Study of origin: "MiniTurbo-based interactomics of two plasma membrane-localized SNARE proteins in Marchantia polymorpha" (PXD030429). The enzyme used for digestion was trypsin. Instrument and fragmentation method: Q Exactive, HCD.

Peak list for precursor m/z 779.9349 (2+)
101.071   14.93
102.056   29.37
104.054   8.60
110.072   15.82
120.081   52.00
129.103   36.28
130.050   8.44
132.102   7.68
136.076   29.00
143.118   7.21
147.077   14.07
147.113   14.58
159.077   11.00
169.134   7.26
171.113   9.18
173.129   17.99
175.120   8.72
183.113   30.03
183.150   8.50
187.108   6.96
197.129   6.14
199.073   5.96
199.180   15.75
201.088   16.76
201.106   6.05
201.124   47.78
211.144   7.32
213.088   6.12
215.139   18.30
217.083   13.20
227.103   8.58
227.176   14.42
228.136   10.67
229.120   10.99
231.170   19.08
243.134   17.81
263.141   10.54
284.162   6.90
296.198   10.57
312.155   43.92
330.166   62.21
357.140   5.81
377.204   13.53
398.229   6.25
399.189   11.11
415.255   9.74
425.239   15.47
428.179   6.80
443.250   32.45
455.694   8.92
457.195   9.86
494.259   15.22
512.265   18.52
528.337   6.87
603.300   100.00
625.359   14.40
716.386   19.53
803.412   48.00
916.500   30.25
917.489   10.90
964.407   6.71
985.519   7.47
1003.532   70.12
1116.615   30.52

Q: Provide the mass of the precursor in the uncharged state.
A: Neutral mass: 1557.855 Da; formula: (m/z − 1.00728) × 2.

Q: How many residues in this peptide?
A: Its length is 14 residues.

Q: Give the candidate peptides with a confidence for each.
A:
#1 LSELLSLSLPETEK (confidence 0.99)

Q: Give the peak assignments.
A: 147.113 -> y1+ | 377.204 -> y3+ | 603.300 -> y5+ | 716.386 -> y6+ | 803.412 -> y7+ | 916.500 -> y8+ | 1003.532 -> y9+ | 1116.615 -> y10+ | 201.124 -> b2+ | 330.166 -> b3+ | 443.250 -> b4+ | 129.103 -> y1-H2O+ | 985.519 -> y9-H2O+ | 183.113 -> b2-H2O+ | 312.155 -> b3-H2O+ | 425.239 -> b4-H2O+ | 625.359 -> b6-H2O+ | 173.129 -> a2+ | 415.255 -> a4+ | 183.150 -> int(LP-CO) | 199.073 -> int(SE-H2O) | 199.180 -> int(LL-CO) | 211.144 -> int(LP) | 215.139 -> int(EL-CO) | 217.083 -> int(SE) | 227.103 -> int(PE) | 227.176 -> int(LL) | 243.134 -> int(EL) | 457.195 -> int(PETE) | 102.056 -> immonium E

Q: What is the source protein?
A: PCI domain-containing protein (AXG93_900s1060, A0A176W226), residues 511 to 524 (shared; other genes: 1).

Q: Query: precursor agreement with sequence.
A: Calculated m/z 779.9324 implies an error of +3.3 ppm.